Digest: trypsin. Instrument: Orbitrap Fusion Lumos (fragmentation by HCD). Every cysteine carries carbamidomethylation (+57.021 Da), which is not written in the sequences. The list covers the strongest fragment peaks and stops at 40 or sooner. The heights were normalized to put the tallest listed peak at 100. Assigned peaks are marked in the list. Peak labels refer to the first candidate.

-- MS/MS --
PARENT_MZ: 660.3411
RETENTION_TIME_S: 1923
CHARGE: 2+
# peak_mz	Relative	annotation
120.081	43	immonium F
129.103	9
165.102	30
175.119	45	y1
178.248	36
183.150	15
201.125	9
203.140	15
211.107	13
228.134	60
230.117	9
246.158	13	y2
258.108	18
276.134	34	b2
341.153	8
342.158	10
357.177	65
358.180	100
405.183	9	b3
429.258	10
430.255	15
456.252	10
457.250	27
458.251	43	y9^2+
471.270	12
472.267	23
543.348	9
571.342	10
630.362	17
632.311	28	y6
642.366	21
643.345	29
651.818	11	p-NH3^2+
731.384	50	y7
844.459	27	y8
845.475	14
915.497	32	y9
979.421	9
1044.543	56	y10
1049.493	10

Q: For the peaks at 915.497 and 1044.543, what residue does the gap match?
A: The gap comes to 129.046. The residue that fits is glutamate (E), residue mass 129.043.

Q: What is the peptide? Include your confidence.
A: FQEAIVNSNAAR [0.99]